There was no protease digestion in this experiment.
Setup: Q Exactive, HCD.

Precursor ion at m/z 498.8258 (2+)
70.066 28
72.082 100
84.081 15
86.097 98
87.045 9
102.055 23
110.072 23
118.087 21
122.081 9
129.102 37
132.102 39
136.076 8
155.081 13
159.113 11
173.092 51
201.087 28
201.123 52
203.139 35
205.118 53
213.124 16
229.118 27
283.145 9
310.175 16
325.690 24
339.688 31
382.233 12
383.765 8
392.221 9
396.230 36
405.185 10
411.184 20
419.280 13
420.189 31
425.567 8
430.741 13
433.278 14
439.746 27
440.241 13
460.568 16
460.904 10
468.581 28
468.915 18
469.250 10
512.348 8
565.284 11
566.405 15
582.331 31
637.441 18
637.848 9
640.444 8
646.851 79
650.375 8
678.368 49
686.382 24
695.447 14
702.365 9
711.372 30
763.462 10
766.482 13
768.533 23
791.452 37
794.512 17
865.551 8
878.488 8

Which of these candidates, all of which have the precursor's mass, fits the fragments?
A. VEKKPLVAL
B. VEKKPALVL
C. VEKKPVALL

A, i.e. VEKKPLVAL. Ion matches (b and y): 10 for A, 8 for B and 7 for C.

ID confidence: near certain, 99%
Explained peaks: y1 (132.102) | y2 (203.139) | y5 (512.348) | y6 (640.444) | y7 (768.533) | b2 (229.118) | b6 (695.447) | b7 (794.512) | b8 (865.551) | b8++ (433.278) | a2 (201.123) | imm. P (70.066) | imm. V (72.082) | imm. K-NH3 (84.081) | imm. L/I (86.097) | imm. E (102.055)
Probable co-eluting peptide: HERAAILSV (2+, m/z 498.29): y1 (118.087) | y2 (205.118) | b5 (565.284) | b6 (678.368) | b7 (791.452) | b8 (878.488)